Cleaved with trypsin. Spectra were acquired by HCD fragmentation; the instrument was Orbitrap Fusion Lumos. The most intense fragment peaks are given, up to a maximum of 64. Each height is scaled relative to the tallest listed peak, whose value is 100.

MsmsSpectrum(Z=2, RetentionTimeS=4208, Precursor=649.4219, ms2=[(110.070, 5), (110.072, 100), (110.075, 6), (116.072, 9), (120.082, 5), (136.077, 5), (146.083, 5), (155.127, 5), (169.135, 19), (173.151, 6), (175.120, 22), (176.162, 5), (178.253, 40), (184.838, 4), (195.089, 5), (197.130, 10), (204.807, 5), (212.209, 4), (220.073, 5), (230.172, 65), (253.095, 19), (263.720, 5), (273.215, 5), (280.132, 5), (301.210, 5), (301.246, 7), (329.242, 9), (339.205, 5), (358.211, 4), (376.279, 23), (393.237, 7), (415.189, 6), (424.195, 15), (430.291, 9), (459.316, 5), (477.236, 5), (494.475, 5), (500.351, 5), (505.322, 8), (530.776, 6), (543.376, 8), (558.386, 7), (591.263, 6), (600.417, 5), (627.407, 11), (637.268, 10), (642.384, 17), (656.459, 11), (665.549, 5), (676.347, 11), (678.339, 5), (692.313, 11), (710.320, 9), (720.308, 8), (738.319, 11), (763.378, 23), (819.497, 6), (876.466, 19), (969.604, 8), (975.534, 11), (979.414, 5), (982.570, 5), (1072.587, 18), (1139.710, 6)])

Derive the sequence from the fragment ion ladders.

Precursor record: m/z 649.4219 | charge 2+ | neutral mass 1296.829 Da.

y ladder as read from the C-terminus, with water plus a proton (19.018) as the base:
y1 376.279: +357.261 = K(+229.16)
y2 505.322: +129.043 = E
y3 642.384: +137.062 = H
y ion 969.604: +327.220 = residues not identified by this step
Whole peptide (MH+) minus the last y ion: 328.23 = V with the terminal +229.16

b ladder, read from the N-terminal end, beginning with a proton (1.007):
b1 329.242: +328.235 = V with the terminal +229.16
b2 430.291: +101.049 = T
b3 543.376: +113.085 = L/I
b4 656.459: +113.083 = L/I
Remaining mass between the last b ion and MH+ - H2O: 623.37 = residues not identified by this step

The sequence assigned to this spectrum is [+229.1629]-VTLIHEK[+229.1629], and its computed mass is 1296.817 Da. The mass differences alone cannot distinguish L from I.

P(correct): 98%
Peak assignments:
immonium H: 110.072
intact tag: 230.172
y1: 376.279
y3: 642.384
b4: 656.459
b2: 430.291
b1: 329.242
y6: 969.604
b3: 543.376
y2: 505.322
a1: 301.246